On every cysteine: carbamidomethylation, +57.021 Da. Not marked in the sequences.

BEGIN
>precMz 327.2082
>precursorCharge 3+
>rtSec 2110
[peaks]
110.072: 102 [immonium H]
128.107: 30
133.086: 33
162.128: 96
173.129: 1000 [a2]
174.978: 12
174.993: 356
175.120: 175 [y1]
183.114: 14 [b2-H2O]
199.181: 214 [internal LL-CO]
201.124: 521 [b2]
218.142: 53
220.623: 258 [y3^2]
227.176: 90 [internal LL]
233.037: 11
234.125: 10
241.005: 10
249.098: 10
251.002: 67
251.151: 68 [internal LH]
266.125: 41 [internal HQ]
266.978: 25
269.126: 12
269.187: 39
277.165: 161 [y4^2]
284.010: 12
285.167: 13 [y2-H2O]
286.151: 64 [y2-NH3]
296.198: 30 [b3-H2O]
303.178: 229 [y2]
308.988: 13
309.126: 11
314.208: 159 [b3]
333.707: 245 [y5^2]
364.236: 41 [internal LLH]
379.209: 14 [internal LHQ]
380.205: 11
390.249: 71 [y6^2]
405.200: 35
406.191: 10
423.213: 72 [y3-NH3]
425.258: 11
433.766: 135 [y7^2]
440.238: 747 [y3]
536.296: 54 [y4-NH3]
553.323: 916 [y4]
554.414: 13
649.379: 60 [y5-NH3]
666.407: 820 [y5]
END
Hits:
  ISLLLHQR (confidence 0.98)
Modified residues: none
Elemental formula: C44H78N14O11
Theoretical neutral mass: 978.5974 Da
Mass error: +5.4 ppm
Intensity explained: 88%
Bonds covered: 7 of 7
Neutral mass: 978.603 Da
Residues the ladder does not order: none

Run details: The origin of the sample is Homo sapiens. Protein digestion was performed with trypsin. Ions fragmented via HCD.